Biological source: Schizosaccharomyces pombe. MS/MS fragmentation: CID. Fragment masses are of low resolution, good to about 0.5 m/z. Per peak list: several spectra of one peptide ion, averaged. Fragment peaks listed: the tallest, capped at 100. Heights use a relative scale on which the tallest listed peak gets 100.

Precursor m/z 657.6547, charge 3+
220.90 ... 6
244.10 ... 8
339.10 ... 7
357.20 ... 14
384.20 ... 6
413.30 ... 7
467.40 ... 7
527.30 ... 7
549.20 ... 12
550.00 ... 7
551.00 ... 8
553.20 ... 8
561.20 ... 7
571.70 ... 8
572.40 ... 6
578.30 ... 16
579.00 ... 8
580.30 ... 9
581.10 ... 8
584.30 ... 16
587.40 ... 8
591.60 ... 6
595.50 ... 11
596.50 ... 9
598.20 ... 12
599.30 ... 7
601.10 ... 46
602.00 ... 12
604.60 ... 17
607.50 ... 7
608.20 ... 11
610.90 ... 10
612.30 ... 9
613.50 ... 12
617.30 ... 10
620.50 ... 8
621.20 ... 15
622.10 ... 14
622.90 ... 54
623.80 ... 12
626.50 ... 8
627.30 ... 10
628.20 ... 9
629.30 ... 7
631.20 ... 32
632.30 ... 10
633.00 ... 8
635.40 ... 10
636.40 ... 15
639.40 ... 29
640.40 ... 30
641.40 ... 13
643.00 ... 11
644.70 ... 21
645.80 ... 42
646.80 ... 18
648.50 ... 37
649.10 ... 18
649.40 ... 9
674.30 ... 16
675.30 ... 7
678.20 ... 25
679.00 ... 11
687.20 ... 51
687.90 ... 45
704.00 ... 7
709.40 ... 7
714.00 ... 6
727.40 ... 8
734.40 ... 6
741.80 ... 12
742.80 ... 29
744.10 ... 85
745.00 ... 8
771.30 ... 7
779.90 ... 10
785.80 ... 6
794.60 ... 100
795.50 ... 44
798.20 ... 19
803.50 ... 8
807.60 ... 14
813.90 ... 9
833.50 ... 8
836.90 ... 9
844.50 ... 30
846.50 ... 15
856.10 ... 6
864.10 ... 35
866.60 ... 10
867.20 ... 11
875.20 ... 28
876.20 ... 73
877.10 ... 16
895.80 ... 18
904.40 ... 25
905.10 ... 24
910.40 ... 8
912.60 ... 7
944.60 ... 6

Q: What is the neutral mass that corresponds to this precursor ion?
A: Multiplying (m/z − 1.00728) by 3 gives a neutral mass of 1969.942 Da.

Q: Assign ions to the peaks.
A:
- b3, 384.20
- y10++, 549.20
- y5, 561.20
- b5-H2O, 580.30
- b5, 598.20
- y11++, 622.90
- y6, 674.30
- y6 isotope, 675.30
- y12++, 687.20
- b6-H2O, 709.40
- b6, 727.40
- y13++, 744.10
- y14++, 794.60
- y15++, 876.20

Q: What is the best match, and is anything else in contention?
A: YGYTLEFAQSHLEEVGK, very strong

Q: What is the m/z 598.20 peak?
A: At m/z 598.20 the ion is b5, which denotes the first 5 residues (YGYTL), charge 1+.